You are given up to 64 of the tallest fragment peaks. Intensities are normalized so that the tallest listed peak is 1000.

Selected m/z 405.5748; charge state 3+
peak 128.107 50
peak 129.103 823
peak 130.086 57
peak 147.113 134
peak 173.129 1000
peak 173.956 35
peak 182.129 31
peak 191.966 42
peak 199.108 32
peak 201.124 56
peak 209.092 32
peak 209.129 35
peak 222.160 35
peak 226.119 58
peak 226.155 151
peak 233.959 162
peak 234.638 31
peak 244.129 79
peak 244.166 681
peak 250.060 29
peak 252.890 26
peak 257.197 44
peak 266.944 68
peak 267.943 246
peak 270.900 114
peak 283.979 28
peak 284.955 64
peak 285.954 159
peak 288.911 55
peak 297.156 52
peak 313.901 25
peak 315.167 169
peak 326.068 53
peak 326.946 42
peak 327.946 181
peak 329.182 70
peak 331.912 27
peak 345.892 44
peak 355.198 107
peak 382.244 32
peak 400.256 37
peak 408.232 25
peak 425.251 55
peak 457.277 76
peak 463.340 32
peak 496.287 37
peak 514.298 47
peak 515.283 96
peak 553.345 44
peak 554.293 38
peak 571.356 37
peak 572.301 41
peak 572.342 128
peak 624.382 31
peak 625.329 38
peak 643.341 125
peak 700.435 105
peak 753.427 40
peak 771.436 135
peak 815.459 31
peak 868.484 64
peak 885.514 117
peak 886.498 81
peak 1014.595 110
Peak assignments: [(147.113, "y1+ +K"), (244.166, "y2+ +P"), (572.342, "y5+ +KAE"), (700.435, "y6+ +K"), (815.459, "y7+ +D"), (408.232, "y7++"), (886.498, "y8+ +A"), (1014.595, "y9+ +K"), (201.124, "b2+ +SI"), (400.256, "b4+ +KA"), (515.283, "b5+ +D"), (129.103, "y1-H2O+"), (130.086, "y1-NH3+"), (226.155, "y2-H2O+"), (355.198, "y3-H2O+"), (868.484, "y8-H2O+"), (382.244, "b4-H2O+"), (173.129, "a2+"), (244.129, "int. DK"), (257.197, "int. KK"), (315.167, "int. KAD"), (329.182, "int. KAE"), (457.277, "int. KKAE")]
ID: SIKADKKAEPK 99%
Modifications: none
Precursor mass error: -0.4 ppm
Share of listed intensity explained: 62%
Backbone bonds with an ion: 7 of 10
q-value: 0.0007

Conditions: The sample is from Caenorhabditis elegans. Experimental condition: strain: syp-4::ha(ie29); gfp::cosa-1(meIs8); genotype: HA-tagged SYP-4, GFP-tagged COSA-1; material: meiotic nuclei from germline; time: young adult (48 hours after L1); medium: peptone-enriched nematode growth medium with E. coli OP50; treatment: bait: anti-HA antibody (SYP-4::HA); extract: anti-HA immunoprecipitation, in-gel digestion. The proteins were cleaved with chymotrypsin.